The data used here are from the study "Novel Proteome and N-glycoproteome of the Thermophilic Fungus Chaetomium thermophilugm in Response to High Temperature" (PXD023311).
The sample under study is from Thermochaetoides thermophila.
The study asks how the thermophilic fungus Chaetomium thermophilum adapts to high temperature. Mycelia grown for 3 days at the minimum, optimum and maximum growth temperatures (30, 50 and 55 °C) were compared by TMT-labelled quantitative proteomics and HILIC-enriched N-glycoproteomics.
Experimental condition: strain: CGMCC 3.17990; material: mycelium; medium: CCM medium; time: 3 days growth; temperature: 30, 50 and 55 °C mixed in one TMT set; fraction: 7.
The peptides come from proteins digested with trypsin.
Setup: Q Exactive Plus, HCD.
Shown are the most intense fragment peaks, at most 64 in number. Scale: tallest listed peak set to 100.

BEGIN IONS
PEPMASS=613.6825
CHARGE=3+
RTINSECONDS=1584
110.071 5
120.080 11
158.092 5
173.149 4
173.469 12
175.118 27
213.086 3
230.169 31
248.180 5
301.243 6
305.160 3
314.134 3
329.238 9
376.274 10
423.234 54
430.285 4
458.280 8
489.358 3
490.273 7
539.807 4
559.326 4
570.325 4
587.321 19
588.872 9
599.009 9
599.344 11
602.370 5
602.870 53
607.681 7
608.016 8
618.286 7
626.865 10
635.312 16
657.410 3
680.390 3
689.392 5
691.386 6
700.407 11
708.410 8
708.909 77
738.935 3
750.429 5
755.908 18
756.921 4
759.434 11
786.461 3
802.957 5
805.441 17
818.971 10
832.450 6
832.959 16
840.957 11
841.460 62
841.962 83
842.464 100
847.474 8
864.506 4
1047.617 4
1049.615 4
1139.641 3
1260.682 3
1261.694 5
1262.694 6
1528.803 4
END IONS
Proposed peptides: {"(+229.16)-VEELFK(+229.16)PDTFR": "99%"}
PTMs: a TMT 6/10/11-plex tag on the N-terminus and a TMT 6/10/11-plex tag on K6 | Calculated monoisotopic mass: 1838.0344 Da | Matched intensity: 50% | Bond coverage: 9 of 10 | Precursor neutral mass: 1838.026 Da | Order not fixed by the main ion series: P7-D8
Fragment matches: 120.080 [F immonium], 158.092 [y1-NH3], 175.118 [y1], 213.086 [int. PD], 230.169 [tag ion], 301.243 [a1], 305.160 [y2-NH3], 314.134 [int. PDT], 329.238 [b1], 423.234 [y3], 430.285 [a2], 458.280 [b2], 559.326 [a3], 570.325 [y7^2], 587.321 [b3], 602.870 [b6^2], 607.681 [precursor-H2O^3], 608.016 [precursor-H2O^3 13C], 618.286 [y5-NH3], 626.865 [y8^2], 635.312 [y5], 691.386 [y9^2], 700.407 [b4], 708.909 [b8^2], 750.429 [b9-H2O^2], 755.908 [y10^2], 759.434 [b9^2], 832.959 [b10^2], 847.474 [b5], 1139.641 [y7]